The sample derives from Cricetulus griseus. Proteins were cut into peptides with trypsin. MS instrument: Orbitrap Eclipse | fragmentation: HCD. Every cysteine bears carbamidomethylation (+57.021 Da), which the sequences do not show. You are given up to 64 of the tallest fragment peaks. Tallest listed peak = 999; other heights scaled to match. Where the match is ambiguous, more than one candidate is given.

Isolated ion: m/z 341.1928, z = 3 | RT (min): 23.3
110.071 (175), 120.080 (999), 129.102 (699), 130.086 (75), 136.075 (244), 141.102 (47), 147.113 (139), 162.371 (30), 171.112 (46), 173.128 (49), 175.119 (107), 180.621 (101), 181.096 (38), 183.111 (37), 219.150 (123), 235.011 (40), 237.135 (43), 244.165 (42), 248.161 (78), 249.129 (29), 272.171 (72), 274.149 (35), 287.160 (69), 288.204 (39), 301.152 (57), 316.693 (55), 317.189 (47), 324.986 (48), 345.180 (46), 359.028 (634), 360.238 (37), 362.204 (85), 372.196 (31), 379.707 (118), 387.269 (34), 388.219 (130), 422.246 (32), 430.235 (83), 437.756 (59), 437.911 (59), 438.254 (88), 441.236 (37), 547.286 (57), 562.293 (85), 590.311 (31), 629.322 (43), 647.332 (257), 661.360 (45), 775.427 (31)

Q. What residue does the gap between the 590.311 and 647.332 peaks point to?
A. The spacing of 57.021 matches glycine (G), whose residue mass is 57.021.

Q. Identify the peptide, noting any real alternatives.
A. FVKGDINTK
Reliability: confident
Other contenders: none found

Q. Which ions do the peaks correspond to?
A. 120.080: F immonium | 129.102: y1-H2O | 130.086: y1-NH3 | 147.113: y1 | 219.150: a2 | 248.161: y2 | 274.149: b5++ | 301.152: internal-KGD | 345.180: y3-NH3 | 362.204: y3 | 379.707: y7-NH3++ | 388.219: y7++ | 437.756: y8++ | 547.286: b5 | 590.311: y5 | 629.322: y6-H2O | 647.332: y6 | 775.427: y7

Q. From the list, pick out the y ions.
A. y1, y2, y3, y5, y6, y7 and y8.